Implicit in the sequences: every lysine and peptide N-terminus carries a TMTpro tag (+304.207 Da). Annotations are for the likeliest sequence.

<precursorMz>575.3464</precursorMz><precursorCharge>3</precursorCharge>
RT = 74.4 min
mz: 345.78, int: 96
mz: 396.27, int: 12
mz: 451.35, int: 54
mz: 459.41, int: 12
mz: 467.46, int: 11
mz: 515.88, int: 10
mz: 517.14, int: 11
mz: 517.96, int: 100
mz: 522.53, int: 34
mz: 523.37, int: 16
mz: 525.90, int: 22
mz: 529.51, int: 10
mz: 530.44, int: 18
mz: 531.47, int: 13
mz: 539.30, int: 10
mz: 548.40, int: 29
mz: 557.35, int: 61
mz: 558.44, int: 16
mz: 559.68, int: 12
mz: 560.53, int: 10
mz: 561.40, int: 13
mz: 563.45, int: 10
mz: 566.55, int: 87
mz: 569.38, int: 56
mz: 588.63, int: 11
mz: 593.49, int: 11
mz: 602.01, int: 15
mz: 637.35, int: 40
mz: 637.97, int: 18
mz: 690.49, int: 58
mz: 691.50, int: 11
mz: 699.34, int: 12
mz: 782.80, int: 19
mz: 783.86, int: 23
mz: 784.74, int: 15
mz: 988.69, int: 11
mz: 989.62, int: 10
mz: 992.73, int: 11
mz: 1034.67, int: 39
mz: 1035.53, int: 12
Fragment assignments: {"y4 2+": 345.78, "y5 2+": 396.27, "y1": 451.35, "b5 2+": 467.46, "b6 2+": 517.96, "y2": 522.53, "y2 isotope": 523.37, "b7-H2O 2+": 557.35, "b7 2+": 566.55, "precursor-H2O 3+": 569.38, "y3": 593.49, "b8 2+": 602.01, "b9 2+": 637.35, "y4": 690.49, "y4 isotope": 691.50, "b6": 1034.67, "b6 isotope": 1035.53}
Assignment: ELVTWTPAAK (prob. 99%)
Chemical formula: C68[13C]14H132N14[15N]4O21
Precursor mass error: +0.5 ppm
Explained intensity: 69%
Backbone bonds with an ion: 5 of 9
Species: Drosophila melanogaster
Order taken from the database: E1-W5

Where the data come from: In terms of species, the sample is from Drosophila melanogaster. Experimental condition: material: larval brain; extract: streptavidin pull-down of biotinylated proteins. Proteins were cut into peptides with trypsin. Note that the data were acquired on Orbitrap Fusion Lumos with CID fragmentation. Fragment tolerance: 0.5 m/z.